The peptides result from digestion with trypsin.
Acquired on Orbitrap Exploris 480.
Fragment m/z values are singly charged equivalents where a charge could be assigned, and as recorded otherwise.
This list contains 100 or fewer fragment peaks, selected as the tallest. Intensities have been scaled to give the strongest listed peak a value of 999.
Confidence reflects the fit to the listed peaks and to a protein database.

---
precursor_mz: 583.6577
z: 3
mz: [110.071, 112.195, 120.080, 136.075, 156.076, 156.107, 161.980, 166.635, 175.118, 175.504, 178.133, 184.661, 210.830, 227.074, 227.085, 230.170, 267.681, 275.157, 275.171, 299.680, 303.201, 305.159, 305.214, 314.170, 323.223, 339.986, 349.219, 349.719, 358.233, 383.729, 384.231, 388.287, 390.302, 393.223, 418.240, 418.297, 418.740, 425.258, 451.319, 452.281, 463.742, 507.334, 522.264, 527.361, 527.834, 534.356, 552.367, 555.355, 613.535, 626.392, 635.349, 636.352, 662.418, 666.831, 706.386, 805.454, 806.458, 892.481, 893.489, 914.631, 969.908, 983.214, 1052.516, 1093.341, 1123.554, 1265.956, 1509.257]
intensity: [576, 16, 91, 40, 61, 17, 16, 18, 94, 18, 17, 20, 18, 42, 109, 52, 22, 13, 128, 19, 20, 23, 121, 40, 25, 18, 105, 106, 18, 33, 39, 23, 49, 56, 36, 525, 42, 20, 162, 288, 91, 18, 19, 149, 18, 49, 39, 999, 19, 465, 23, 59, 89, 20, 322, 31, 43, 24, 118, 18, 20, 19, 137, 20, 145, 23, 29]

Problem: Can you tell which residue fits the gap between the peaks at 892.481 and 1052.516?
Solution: Here the gap is 160.035, a match for cysteine (C) with carbamidomethylation with its residue mass of 160.031.

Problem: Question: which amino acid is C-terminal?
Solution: R, arginine.

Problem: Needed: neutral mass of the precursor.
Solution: The neutral mass is 1747.951 Da, from (m/z − 1.00728) × 3.

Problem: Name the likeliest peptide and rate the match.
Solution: {"[TMTpro]-LHAAC[Carbamidomethyl]SVALEAFR": "90%"}

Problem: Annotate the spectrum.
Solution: 110.07 is Imm-H, 120.08 is Imm-F, 175.12 is y1, 305.16 is y2-NH3, 305.21 is whole tag, 314.17 is int. ALE, 349.22 is b4++, 390.30 is a1, 393.22 is y3, 418.30 is b1, 463.74 is b6-H2O++, 522.26 is y4, 527.36 is a2, 555.36 is b2, 626.39 is b3, 635.35 is y5, 706.39 is y6, 805.45 is y7, 892.48 is y8, 1052.52 is y9, 1123.55 is y10

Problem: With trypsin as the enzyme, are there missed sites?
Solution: There are none.

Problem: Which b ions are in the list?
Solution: b1, b2, b3 and b4.

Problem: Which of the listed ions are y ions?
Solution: y1, y3, y4, y5, y6, y7, y8, y9 and y10.

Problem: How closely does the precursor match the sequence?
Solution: The m/z calculates to 583.6527, so the error is +8.5 ppm.